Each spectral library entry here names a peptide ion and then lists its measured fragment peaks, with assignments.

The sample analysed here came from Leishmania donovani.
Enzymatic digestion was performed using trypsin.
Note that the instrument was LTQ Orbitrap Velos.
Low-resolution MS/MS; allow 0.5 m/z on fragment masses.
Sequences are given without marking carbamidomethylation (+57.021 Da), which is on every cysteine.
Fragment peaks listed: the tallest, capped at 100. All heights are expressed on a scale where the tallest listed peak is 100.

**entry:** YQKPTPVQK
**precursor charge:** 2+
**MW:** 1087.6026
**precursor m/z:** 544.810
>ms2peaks
[169.0,2%]
[171.1,3%]
[181.1,6%]
[182.1,3%]
[224.1,2%]
[226.1,2%]
[227.1,2%]
[229.2,2%]
[229.9,2%]
[233.1,2%]
[234.3,2%]
[239.1,5%]
[240.2,3%]
[241.1,1%]
[243.1,1%]
[244.2,2%]
[246.2,2%]
[257.1,10%] [y2-H2O]
[258.1,12%] [y2-NH3]
[272.2,1%]
[275.1,10%] [b2-NH3 or y2]
[283.1,6%]
[290.1,2%]
[292.1,33%] [b2]
[303.3,2%]
[309.3,2%]
[319.1,2%]
[325.2,6%]
[328.2,1%]
[329.3,1%]
[351.2,2%]
[353.2,2%]
[362.3,1%]
[372.4,1%]
[385.2,4%]
[393.3,4%]
[400.8,3%]
[402.2,4%] [b3-H2O]
[403.2,3%]
[404.2,3%]
[414.1,2%]
[420.3,3%] [b3]
[423.2,2%]
[429.2,4%]
[432.3,1%]
[456.2,3%]
[471.3,17%] [y4]
[473.2,4%]
[478.1,9%]
[491.2,2%]
[500.5,2%]
[503.3,2%]
[505.4,2%]
[508.7,3%]
[511.1,6%]
[518.3,1%]
[556.2,3%]
[562.4,1%]
[570.3,2%]
[572.4,4%] [y5]
[573.1,4%]
[582.3,2%]
[584.3,2%]
[594.5,2%]
[601.4,4%]
[606.7,3%]
[616.4,2%]
[627.5,2%]
[636.1,1%]
[651.5,11%] [y6-H2O]
[668.5,2%]
[669.4,100%] [y6]
[684.4,6%]
[717.3,2%]
[718.5,3%]
[735.3,4%]
[741.5,4%]
[745.6,2%]
[759.6,2%]
[787.7,3%]
[796.5,1%]
[797.5,35%] [y7]
[800.5,2%]
[814.6,2%]
[817.4,3%]
[823.5,3%]
[836.4,3%]
[842.7,2%]
[844.5,21%]
[860.3,9%]
[872.2,3%]
[881.3,2%]
[887.6,4%]
[894.5,3%]
[902.4,2%]
[913.3,2%]
[916.5,2%]
[942.6,7%] [b8]
[1016.5,1%]
[1019.4,1%]
//
Reliability: confident, 99%

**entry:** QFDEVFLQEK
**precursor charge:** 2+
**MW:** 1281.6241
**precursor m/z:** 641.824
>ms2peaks
[201.2,5%]
[226.1,4%]
[227.0,6%]
[229.1,13%]
[230.1,20%]
[240.1,5%]
[245.1,13%]
[258.1,23%] [b2-H2O or y2-H2O]
[272.1,6%]
[276.1,8%] [y2 or b2]
[325.1,6%]
[340.1,4%]
[344.1,16%]
[373.2,26%] [b3-H2O]
[381.2,7%]
[386.1,16%] [y3-H2O]
[397.2,8%]
[404.2,14%] [y3]
[413.2,4%]
[443.2,4%]
[446.3,5%]
[447.3,7%]
[465.2,6%]
[470.1,5%]
[474.2,6%]
[482.3,4%]
[485.3,11%]
[492.2,4%] [a4]
[493.4,4%]
[494.2,6%]
[497.3,5%]
[502.2,13%] [b4-H2O]
[503.2,32%] [b4-NH3]
[505.2,3%]
[508.3,7%]
[511.2,7%]
[517.3,35%] [y4]
[521.1,4%]
[538.3,6%]
[540.3,5%]
[542.3,4%]
[552.2,5%]
[556.2,5%]
[559.5,9%]
[566.2,3%]
[573.4,4%]
[574.1,3%]
[581.2,7%]
[583.3,32%]
[595.6,5%]
[597.4,5%]
[601.3,18%] [b5-H2O]
[602.3,31%] [b5-NH3]
[607.3,9%]
[613.3,4%]
[614.5,4%]
[616.2,3%]
[618.4,9%]
[646.4,6%] [y5-H2O]
[664.3,100%] [y5]
[672.3,7%]
[675.5,6%]
[682.4,5%]
[695.4,8%]
[723.3,4%]
[731.1,4%]
[746.5,5%]
[748.5,29%]
[763.4,48%] [y6]
[767.5,15%]
[771.5,7%]
[784.4,4%]
[816.5,4%]
[836.2,6%]
[839.5,4%]
[851.4,5%]
[857.2,4%]
[861.5,12%] [b7-H2O]
[875.5,15%] [y7-NH3]
[889.0,3%]
[892.5,15%] [y7]
[897.5,18%]
[909.4,7%]
[913.6,23%]
[940.5,4%]
[947.7,3%]
[957.6,10%]
[978.4,4%]
[989.5,15%] [b8-H2O or y8-H2O]
[996.5,6%]
[1007.5,21%] [y8 or b8]
[1010.7,8%]
[1036.3,4%]
[1051.4,3%]
[1053.4,28%]
[1070.6,4%]
[1081.5,6%]
[1096.4,3%]
[1118.5,13%] [b9-H2O]
[1127.4,4%]
//
Reliability: confident, 99%